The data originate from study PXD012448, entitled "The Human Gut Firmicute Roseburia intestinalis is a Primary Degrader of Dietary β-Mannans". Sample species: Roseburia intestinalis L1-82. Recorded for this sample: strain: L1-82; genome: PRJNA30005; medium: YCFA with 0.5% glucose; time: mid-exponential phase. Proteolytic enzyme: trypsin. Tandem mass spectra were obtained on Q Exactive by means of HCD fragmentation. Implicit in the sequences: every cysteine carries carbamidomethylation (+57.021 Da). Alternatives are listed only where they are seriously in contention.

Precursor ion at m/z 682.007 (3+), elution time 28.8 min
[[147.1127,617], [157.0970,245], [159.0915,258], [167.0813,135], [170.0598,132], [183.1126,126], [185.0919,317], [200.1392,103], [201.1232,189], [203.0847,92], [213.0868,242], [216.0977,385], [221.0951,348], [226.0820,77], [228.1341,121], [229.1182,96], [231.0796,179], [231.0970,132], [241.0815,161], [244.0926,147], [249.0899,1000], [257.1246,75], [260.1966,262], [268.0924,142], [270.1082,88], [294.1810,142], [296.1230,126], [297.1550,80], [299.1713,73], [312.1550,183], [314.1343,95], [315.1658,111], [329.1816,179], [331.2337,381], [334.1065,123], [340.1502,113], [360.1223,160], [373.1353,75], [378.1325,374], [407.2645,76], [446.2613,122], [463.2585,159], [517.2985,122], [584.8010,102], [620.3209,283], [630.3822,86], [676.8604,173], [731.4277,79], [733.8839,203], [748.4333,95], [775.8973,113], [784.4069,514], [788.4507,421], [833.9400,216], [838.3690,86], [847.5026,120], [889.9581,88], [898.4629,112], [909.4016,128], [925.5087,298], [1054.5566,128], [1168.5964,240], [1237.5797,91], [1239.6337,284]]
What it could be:
1) M(ox)TEVTNLANEHGTLADALK (0.99)
Modifications: oxidation on M1; Chemical formula: C85H142N24O32S; Intensity explained: 77%; Backbone bonds with an ion: 17 of 18; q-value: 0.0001; Observed mass: 2042.999 Da
Ions assigned: b2 249.0899, y1 147.1127, y15 2+ 784.4069, y8 788.4507, int. TN 216.0977, y3 331.2337, b3 378.1325, a2 221.0951, b2-CH4SO 185.0919, y9 925.5087, y12 1239.6337, y12 2+ 620.3209, y2 260.1966, int. TE-H2O 213.0868, y11 1168.5964, y16 2+ 833.9400, y14 2+ 733.8839, int. VT 201.1232, b2-H2O 231.0796, int. TNL 329.1816, y13 2+ 676.8604, b3-H2O 360.1223, y9 2+ 463.2585, int. NE 244.0926, int. TE 231.0970, y10 1054.5566, int. VT-H2O 183.1126, y5 517.2985, y4 446.2613, int. NL 228.1341, y15-NH3 2+ 775.8973, y17 2+ 898.4629, int. VTN 315.1658, int. NL-CO 200.1392, y11 2+ 584.8010, int. EV 229.1182, b3-CH4SO 314.1343, y6 630.3822, int. VTN-H2O 297.1550, y7 731.4277, int. NE-H2O 226.0820, int. NLA 299.1713